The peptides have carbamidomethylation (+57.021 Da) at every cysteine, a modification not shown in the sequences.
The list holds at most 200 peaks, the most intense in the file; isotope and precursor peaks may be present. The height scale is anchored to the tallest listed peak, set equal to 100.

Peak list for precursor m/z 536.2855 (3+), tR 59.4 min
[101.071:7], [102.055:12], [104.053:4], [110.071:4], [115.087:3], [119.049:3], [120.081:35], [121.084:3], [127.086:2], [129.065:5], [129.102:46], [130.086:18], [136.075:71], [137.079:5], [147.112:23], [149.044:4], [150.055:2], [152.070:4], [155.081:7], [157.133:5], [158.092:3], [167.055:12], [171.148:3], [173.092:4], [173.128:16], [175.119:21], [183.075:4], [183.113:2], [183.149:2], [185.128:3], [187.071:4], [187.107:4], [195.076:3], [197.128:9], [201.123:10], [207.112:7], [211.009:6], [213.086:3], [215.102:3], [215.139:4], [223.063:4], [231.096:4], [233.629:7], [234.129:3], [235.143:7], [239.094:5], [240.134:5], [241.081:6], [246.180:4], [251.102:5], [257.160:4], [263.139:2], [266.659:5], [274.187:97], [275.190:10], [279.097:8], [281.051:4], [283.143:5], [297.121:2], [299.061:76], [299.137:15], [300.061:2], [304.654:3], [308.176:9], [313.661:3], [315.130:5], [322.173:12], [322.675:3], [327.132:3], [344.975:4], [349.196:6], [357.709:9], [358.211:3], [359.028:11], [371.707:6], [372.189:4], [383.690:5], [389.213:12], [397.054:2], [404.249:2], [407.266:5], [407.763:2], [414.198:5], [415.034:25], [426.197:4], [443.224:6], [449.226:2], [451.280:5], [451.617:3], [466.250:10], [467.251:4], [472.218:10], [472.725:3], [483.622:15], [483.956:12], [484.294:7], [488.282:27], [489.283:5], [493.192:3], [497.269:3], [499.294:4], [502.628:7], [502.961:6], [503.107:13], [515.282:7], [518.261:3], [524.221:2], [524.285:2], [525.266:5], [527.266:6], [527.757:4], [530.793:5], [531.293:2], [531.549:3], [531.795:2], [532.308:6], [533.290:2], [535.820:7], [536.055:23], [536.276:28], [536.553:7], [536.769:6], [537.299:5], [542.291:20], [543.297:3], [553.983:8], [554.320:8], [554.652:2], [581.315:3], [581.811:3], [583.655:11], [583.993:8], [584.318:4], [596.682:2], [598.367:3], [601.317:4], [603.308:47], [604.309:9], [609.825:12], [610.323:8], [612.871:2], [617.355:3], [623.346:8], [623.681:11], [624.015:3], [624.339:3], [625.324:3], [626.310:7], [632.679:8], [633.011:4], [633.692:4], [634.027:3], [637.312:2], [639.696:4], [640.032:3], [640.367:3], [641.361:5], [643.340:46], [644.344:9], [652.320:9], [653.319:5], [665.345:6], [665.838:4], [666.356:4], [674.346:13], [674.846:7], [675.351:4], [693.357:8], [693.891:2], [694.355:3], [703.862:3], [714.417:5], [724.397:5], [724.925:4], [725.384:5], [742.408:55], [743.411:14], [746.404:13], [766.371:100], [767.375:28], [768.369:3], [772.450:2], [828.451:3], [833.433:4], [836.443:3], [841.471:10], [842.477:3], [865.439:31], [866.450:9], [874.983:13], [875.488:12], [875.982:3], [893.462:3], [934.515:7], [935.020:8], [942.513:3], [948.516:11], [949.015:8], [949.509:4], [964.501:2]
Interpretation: SLKGEQVVYDVDVR (0.99)
Monoisotopic mass: 1605.8362 Da
Explained intensity: 45%
Backbone bonds with an ion: 10 of 13
Precursor neutral mass: 1605.835 Da
Residues the ladder does not order: S1-L2, K3-E5
Fragment assignments:
* 766.371 = y6
* 274.187 = y2
* 136.075 = immonium Y
* 742.408 = b7
* 603.308 = y5
* 643.340 = b6
* 865.439 = y7
* 767.375 = y6 13C
* 488.282 = y4
* 175.119 = y1
* 173.128 = a2
* 743.411 = b7 13C
* 102.055 = immonium E
* 609.825 = b11^2+
* 389.213 = y3
* 322.173 = b6^2+
* 275.190 = y2 13C
* 841.471 = b8
* 201.123 = b2
* 644.344 = b6 13C
* 866.450 = y7 13C
* 604.309 = y5 13C
* 610.323 = b11^2+ 13C
* 279.097 = int YD
* 626.310 = b6-17
* 515.282 = b5
* 235.143 = int VY-28
* 101.071 = immonium Q
* 371.707 = b7^2+
* 443.224 = int KGEQ
* 315.130 = int GEQ
* 714.417 = a7
* 724.397 = b7-18
* 725.384 = b7-17
* 414.198 = int GEQV
* 489.283 = y4 13C
* 137.079 = immonium Y 13C
* 251.102 = int YD-28
* 383.690 = y6^2+
* 187.071 = int GE
* 187.107 = int DV-28
* 257.160 = y2-17
* 372.189 = y3-17
* 497.269 = b5-18
* 625.324 = b6-18
* 322.675 = b6^2+ 13C
* 493.192 = int YDVD
* 703.862 = y12^2+
* 842.477 = b8 13C
* 215.102 = int DV
* 158.092 = y1-17
* 313.661 = b6-17^2+
* 263.139 = int VY
* 183.113 = b2-18
* 964.501 = y8
* 297.121 = int GEQ-18

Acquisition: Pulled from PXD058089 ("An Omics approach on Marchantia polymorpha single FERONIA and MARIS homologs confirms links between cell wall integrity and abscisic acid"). Derived from Marchantia polymorpha. Experimental condition: run type: fraction series; material: thallus with rhizoids; pooled conditions: Tak-1, Tak-2, Mpfer-1, Mpmri-1; extract: strong cation exchange fractionation; fraction: SCX fraction 8. Proteolysis was carried out with trypsin. Run on Q Exactive Plus, fragmented with HCD.